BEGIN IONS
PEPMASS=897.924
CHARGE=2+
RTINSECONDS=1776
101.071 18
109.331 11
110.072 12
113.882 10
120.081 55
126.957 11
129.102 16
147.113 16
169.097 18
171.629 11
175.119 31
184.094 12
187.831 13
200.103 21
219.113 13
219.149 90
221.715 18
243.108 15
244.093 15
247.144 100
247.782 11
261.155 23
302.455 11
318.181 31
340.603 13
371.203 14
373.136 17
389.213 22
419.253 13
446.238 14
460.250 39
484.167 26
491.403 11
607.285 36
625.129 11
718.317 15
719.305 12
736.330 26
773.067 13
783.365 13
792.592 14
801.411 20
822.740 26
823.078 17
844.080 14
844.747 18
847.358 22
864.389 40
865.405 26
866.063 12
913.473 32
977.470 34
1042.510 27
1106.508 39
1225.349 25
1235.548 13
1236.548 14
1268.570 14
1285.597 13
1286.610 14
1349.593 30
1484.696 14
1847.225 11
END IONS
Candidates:
* VFAQNEEIQEM[+15.9949]AQNK	0.99
Molecular formula: C75H119N21O28S
Calculated mass: 1793.8254 Da
Explained intensity: 66%
Cleavages seen: 13 of 14
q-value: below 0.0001
Source protein: Anterior gradient protein 3 (AGR3, Q8TD06)
Taxon: Homo sapiens
Neutral mass: 1793.833 Da
Stretches of unproven order: V1-F2
Identified fragments:
101.071: imm Q
120.081: imm F
129.102: y1-H2O
147.113: y1
200.103: int AQ
219.113: int FA
219.149: a2
243.108: int QN
244.093: int NE
247.144: b2
261.155: y2
318.181: b3
371.203: y3-H2O
373.136: int NEE
389.213: y3
446.238: b4
460.250: y4
607.285: y5
718.317: y6-H2O
719.305: y6-NH3
736.330: y6
847.358: y7-NH3
864.389: y7
913.473: y8-CH4SO
977.470: y8
1042.510: y9-CH4SO
1106.508: y9
1235.548: y10
1236.548: y10 isotope
1285.597: y11-CH4SO
1286.610: y11-CH4SO isotope
1349.593: y11
1484.696: y13-CH4SO

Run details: The sample under study is from Homo sapiens. Sample conditions: material: lung tissue, laser capture microdissected; clinical group: non-fibrotic control. The protein sample was treated with trypsin for digestion. Acquisition details: instrument Q Exactive HF, fragmentation HCD.